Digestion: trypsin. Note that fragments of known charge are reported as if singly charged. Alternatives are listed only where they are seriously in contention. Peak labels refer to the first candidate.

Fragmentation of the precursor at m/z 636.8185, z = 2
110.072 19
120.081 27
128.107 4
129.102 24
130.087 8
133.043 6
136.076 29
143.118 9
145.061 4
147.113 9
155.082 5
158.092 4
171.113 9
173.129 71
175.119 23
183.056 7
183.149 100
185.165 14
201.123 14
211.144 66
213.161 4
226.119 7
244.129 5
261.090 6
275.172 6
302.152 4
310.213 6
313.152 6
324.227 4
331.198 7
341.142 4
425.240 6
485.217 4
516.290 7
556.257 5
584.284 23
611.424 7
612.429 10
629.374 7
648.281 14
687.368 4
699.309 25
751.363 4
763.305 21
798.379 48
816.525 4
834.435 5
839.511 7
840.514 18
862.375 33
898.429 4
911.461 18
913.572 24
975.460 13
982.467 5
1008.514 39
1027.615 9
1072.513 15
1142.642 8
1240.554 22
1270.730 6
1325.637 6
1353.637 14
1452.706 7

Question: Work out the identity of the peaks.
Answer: [(175.119, "y1 +R"), (485.217, "y3 +YM[Oxidation]"), (648.281, "y4 +Y"), (763.305, "y5 +D"), (862.375, "y6 +V"), (975.460, "y7 +L"), (1072.513, "y8 +P"), (201.123, "b2 +TV"), (158.092, "y1-NH3"), (584.284, "y4-CH4SO"), (699.309, "y5-CH4SO"), (798.379, "y6-CH4SO"), (911.461, "y7-CH4SO"), (1008.514, "y8-CH4SO"), (173.129, "a2"), (310.213, "VPL internal"), (425.240, "PLVD internal"), (751.363, "PLVDYY internal"), (136.076, "immonium Y")]

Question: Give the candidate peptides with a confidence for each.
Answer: TVPLVDYYM[Oxidation]R
Probability: 99%

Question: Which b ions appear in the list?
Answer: b2.

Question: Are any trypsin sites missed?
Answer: No missed sites.